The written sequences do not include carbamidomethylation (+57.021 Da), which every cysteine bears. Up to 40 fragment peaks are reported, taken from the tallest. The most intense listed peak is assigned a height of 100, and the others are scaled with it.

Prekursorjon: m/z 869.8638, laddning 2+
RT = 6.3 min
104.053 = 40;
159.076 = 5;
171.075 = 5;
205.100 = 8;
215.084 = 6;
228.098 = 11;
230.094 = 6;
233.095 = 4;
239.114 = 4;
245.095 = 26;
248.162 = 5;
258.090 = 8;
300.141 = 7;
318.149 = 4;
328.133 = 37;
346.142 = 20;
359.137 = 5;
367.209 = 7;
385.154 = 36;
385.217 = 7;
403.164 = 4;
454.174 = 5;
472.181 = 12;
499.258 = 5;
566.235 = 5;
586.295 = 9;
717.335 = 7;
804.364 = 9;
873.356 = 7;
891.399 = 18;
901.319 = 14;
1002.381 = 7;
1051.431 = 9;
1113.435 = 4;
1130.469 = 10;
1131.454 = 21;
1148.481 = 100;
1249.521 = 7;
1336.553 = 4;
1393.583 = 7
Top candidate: (ac)-AMTGSTPCSSMSNHTK (99%)
Mods: acetylation on the N-terminus
Theoretical neutral mass: 1737.7120 Da
Share of listed intensity explained: 88%
Backbone bonds with an ion: 13 of 15
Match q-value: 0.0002
Stretches of unproven order: A1-M2, T15-K16
Interpreted peaks: imm(M) (104.053); TG internal (159.076); MT-CO internal (205.100); MT-H2O internal (215.084); PC-CO internal (230.094); MT internal (233.095); HT internal (239.114); b2 (245.095); y2 (248.162); PC internal (258.090); a3 (318.149); b3-H2O (328.133); b3 (346.142); TPC internal (359.137); y3-H2O (367.209); b4-H2O (385.154); y3 (385.217); b4 (403.164); b5-H2O (472.181); y4 (499.258); y10-NH3++ (566.235); y5 (586.295); y6 (717.335); y7 (804.364); y8 (891.399); y9 (1051.431); y10-H2O (1130.469); y10-NH3 (1131.454); y10 (1148.481); y11 (1249.521); y12 (1336.553); y13 (1393.583)

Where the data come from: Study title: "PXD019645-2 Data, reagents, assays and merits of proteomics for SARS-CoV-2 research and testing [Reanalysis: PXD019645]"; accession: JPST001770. Enzyme: trypsin. Analysis was carried out on Orbitrap Fusion Lumos.